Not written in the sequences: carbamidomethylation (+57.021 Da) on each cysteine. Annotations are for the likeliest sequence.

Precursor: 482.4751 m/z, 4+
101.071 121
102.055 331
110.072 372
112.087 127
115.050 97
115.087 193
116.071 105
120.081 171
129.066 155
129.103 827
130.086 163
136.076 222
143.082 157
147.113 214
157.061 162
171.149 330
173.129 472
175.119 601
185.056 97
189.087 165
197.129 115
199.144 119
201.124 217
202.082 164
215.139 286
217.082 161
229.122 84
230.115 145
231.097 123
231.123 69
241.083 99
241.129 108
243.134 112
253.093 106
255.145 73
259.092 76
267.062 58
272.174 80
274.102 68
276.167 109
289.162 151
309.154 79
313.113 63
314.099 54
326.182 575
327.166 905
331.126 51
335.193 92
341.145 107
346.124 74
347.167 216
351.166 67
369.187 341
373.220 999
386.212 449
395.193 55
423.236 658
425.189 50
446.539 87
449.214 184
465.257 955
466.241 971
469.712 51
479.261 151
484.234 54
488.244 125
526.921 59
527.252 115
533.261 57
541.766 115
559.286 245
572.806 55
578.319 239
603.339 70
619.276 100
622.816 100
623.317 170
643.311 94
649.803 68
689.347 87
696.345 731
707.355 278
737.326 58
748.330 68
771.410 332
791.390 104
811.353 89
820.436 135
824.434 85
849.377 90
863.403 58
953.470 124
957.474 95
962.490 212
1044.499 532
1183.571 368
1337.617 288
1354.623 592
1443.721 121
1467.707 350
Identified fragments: 102.06 E immonium; 110.07 H immonium; 112.09 R-NH3 immonium; 116.07 y1; 185.06 b2-NH3; 202.08 b2; 255.15 y2-NH3; 272.17 y2; 313.11 b3-H2O; 314.10 b3-NH3; 331.13 b3; 346.12 int(SEE); 373.22 y3; 395.19 y10^3; 466.24 int(EKHA); 488.24 y4; 533.26 y9-NH3^2; 541.77 y9^2; 559.29 y5; 696.35 y6; 824.43 y7; 863.40 y15^2; 953.47 y8; 1183.57 y10; 1337.62 y12-NH3; 1354.62 y12; 1467.71 y13
Potential peptides:
  NSEELGNTEEKHADTRP [high]
Modified residues: none; Precursor error: -0.1 ppm; Source protein: Dual specificity calcium/calmodulin-dependent 3',5'-cyclic nucleotide phosphodiesterase 1A (Pde1a, Q61481); Precursor neutral mass: 1925.871 Da; Order taken from the database: N1-S2, G6-N7

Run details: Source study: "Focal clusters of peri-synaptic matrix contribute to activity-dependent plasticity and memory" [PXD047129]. Biological source: Mus musculus. Enzymatic digestion was performed using trypsin. Which instrument? Q Exactive HF.